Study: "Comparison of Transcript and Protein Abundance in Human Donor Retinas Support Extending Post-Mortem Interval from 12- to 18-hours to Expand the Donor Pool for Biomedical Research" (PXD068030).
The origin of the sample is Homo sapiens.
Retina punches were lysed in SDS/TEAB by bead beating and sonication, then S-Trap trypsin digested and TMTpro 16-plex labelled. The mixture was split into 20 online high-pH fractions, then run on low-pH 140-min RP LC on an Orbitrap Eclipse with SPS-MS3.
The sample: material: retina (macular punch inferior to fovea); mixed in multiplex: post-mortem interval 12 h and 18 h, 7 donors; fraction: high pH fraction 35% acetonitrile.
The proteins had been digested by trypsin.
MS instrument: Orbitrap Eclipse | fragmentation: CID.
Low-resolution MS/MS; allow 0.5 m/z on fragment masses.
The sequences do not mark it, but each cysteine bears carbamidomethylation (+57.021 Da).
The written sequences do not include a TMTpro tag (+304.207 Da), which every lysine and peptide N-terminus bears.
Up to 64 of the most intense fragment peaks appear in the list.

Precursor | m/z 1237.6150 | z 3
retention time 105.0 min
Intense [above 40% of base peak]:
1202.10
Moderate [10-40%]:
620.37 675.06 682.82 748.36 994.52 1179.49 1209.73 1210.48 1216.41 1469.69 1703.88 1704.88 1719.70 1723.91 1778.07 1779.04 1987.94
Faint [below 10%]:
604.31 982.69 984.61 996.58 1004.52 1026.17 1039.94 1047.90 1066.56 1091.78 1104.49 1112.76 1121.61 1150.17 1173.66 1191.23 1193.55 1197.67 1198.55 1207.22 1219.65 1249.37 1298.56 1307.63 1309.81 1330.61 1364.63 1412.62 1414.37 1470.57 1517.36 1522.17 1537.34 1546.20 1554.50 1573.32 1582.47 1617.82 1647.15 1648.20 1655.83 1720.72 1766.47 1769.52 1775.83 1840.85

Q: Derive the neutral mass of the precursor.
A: 3709.823 Da [(m/z − 1.00728) × 3].

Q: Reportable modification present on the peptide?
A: No modification to report.

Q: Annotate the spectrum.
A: 748.36 = y6; 996.58 = y8 +FT; 1197.67 = y11 +GSG; 1298.56 = y12 +T; 1412.62 = y14 +GG; 1469.69 = y15 +G; 1703.88 = y17 +SF; 1840.85 = y18 +H; 1987.94 = y19 +F; 994.52 = y19(2+); 1202.10 = y23(2+); 1546.20 = y29(2+); 1647.15 = y31(2+) +SD; 620.37 = b3 +LSD; 1066.56 = b7; 1307.63 = b9 +LQ; 1364.63 = b10 +G; 682.82 = b10(2+); 1723.91 = b13 +FLV; 1004.52 = b15(2+) +FH; 1047.90 = b16(2+) +S; 1121.61 = b17(2+) +F; 1150.17 = b18(2+) +G; 1207.22 = b20(2+) +GG; 1582.47 = b28(2+); 1193.55 = y23-H2O(2+); 1537.34 = y29-H2O(2+); 1112.76 = b17-H2O(2+); 1573.32 = b28-H2O(2+); 1179.49 = b8 or y11-H2O; 1198.55 = y11 M+1; 1470.57 = y15 M+1; 1704.88 = y17 M+1

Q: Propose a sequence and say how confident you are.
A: LSDQCTGLQGFLVFHSFGGGTGSGFTSLLMER
Match confidence: secure